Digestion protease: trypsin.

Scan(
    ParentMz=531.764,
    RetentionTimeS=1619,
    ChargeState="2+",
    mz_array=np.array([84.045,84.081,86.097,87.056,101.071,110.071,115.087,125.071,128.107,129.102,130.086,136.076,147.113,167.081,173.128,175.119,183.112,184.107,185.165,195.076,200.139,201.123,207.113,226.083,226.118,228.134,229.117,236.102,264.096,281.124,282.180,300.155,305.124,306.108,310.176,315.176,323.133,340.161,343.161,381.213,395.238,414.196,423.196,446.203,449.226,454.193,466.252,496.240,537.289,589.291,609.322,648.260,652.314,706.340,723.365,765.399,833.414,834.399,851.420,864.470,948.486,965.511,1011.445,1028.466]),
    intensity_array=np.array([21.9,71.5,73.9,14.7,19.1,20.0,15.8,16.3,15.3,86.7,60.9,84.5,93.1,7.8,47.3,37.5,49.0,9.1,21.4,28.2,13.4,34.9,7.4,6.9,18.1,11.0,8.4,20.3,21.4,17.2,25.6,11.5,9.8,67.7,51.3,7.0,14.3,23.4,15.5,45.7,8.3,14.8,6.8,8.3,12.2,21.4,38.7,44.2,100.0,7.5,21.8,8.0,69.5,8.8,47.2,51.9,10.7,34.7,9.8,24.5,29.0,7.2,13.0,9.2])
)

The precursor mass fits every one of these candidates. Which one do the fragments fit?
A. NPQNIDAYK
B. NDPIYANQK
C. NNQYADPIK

NPQNIDAYK, choice A. b and y ions with a match: 9 for A, 2 for B and 2 for C.

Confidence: 99%
Fragment matches:
mz,ion
84.045,immonium Q-NH3
84.081,immonium K-NH3
86.097,immonium L/I
87.056,a1
101.071,immonium Q
129.102,y1-H2O
130.086,y1-NH3
136.076,immonium Y
147.113,y1
184.107,a2
195.076,b2-NH3
300.155,internal IDA
310.176,y2
323.133,b3-NH3
340.161,b3
343.161,internal NID
381.213,y3
414.196,internal NIDA
496.240,y4
609.322,y5
706.340,y6-NH3
723.365,y6
833.414,y7-H2O
834.399,y7-NH3
851.420,y7
948.486,y8